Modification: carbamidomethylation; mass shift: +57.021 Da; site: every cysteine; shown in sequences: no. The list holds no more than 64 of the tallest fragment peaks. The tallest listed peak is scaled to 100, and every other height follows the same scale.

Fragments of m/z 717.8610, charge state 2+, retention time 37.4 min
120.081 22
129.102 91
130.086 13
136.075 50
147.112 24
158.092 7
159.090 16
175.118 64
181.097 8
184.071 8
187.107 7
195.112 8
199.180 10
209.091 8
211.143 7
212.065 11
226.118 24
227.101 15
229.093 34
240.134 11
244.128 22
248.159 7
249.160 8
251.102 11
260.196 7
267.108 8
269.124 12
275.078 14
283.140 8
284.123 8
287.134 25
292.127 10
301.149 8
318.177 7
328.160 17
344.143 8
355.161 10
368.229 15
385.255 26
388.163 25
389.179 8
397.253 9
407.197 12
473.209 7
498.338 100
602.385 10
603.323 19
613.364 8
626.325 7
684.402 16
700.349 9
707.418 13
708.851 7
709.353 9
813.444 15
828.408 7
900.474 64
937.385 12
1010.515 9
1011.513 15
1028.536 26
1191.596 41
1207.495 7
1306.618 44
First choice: KDYQSEADLPIR 99%
Precursor error: -5.3 ppm | Order not shown by the fragments: P10-I11
Fragment ions: {"y1": 175.118, "y3": 385.255, "y4": 498.338, "y5": 613.364, "y6": 684.402, "y7": 813.444, "y8": 900.474, "y9": 1028.536, "y10": 1191.596, "y11": 1306.618, "b2": 244.128, "b8": 937.385, "y1-NH3": 158.092, "y3-NH3": 368.229, "y9-H2O": 1010.515, "y9-NH3": 1011.513, "b2-H2O": 226.118, "b2-NH3": 227.101, "b3-H2O": 389.179, "precursor-H2O²⁺": 708.851, "precursor-NH3²⁺": 709.353, "internal LP": 211.143, "internal YQ": 292.127, "immonium Y": 136.075}

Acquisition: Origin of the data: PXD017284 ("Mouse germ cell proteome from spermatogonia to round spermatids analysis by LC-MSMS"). The sample comes from Mus musculus. Sample details: material: male germ cells; fraction: fraction 1. Proteolytic enzyme: trypsin. Precursors were fragmented using HCD; instrument: Q Exactive HF.